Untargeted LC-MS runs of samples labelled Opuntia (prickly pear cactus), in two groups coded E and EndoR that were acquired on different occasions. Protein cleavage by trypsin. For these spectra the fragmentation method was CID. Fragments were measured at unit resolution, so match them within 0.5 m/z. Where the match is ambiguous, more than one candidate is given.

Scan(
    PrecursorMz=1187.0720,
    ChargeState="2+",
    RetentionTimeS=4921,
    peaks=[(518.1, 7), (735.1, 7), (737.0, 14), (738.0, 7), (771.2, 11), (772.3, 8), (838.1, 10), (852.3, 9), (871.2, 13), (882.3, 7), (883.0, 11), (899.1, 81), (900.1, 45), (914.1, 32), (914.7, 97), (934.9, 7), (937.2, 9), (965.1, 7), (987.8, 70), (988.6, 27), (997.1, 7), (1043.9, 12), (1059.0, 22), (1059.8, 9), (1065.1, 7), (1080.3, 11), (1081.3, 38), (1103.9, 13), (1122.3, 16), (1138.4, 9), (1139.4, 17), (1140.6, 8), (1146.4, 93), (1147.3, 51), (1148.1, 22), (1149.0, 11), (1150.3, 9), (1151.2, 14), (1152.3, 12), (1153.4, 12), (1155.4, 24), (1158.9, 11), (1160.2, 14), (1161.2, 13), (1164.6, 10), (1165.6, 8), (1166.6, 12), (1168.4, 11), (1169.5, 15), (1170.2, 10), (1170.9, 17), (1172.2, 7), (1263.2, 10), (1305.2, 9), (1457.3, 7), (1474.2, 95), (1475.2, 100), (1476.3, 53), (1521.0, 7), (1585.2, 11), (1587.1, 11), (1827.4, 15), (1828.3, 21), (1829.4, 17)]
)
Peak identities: {"y7": 737.0, "y9": 965.1, "y10": 1151.2, "y13": 1474.2, "y17": 1827.4, "y17++": 914.7, "y18++": 987.8, "y19++": 1081.3, "b7": 771.2, "b8": 899.1, "y11-NH3": 1263.2, "y13-NH3": 1457.3, "b8-NH3": 882.3, "a4": 518.1, "a8": 871.2, "y7 iso1": 738.0, "b8 iso1": 900.1, "y10 iso1": 1152.3, "y13 iso1": 1475.2, "y17 iso1": 1828.3}
Best candidate: LVWFPGAQPPEWLDGSM(ox)VGDR (very likely)
Modifications: oxidation on M17; Error: +1.5 ppm; Share of listed intensity explained: 49%; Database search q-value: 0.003; Measured neutral mass: 2372.129 Da; Order taken from the database: L1-V2, P5-A7, P9-E11, L13-D14, G15-R21